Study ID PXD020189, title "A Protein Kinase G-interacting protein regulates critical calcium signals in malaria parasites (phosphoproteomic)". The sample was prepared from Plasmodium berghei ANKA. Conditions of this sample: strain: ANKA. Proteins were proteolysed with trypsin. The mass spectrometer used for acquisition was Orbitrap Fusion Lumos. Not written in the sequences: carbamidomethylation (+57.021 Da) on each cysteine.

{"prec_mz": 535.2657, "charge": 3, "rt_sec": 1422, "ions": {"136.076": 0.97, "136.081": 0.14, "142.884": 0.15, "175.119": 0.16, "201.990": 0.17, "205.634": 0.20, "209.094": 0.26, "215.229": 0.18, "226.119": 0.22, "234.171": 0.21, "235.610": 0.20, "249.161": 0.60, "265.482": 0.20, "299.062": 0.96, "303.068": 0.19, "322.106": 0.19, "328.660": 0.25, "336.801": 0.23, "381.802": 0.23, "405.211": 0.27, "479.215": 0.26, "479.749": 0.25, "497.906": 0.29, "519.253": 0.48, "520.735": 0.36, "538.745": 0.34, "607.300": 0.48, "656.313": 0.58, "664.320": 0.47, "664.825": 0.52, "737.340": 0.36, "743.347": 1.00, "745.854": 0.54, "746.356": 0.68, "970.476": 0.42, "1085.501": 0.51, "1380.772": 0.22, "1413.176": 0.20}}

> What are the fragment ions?
175.12 y_1 | 405.21 y_3 | 519.25 y_4 | 656.31 y_5 | 328.66 y_5 2+ | 743.35 y_6 | 970.48 y_8 | 1085.50 y_9 | 607.30 y_10 2+ | 664.32 y_11 2+ | 745.85 y_12 2+ | 737.34 y_12-NH3 2+ | 249.16 a_2 | 136.08 immonium Y | 664.83 y_11 2+ iso1 | 746.36 y_12 2+ iso1

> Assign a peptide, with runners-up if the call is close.
IYNKDNLSHNTER (99%)

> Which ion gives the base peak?
For m/z 743.347, the assignment is y_6: the last 6 residues (SHNTER), charge 1+.